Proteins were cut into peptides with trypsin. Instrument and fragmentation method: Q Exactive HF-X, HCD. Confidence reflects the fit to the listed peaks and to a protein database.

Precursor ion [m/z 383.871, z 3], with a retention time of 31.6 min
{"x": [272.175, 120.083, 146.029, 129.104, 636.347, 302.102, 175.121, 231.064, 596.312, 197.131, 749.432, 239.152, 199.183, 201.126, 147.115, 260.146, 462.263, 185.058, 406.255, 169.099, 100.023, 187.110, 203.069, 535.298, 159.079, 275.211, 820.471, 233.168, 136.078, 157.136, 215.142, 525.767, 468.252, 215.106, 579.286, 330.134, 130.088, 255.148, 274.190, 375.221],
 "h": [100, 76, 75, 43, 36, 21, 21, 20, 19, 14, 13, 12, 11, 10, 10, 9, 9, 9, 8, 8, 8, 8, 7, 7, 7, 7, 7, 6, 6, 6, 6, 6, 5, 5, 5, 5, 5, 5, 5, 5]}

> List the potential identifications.
VDDAITEMKK
Conf.: near certain

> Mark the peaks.
147.115 → y1
275.211 → y2
406.255 → y3
535.298 → y4
636.347 → y5
749.432 → y6
375.221 → y6(2+)
820.471 → y7
468.252 → y8(2+)
525.767 → y9(2+)
215.106 → b2
330.134 → b3
129.104 → y1-H2O
130.088 → y1-NH3
187.110 → a2

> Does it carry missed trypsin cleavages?
1, after K9.

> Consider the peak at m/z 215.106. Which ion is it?
For m/z 215.106, the assignment is b2: the first 2 residues (VD), charge 1+.

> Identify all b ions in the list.
b2 and b3.

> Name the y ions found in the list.
y1, y2, y3, y4, y5, y6, y7, y8 and y9.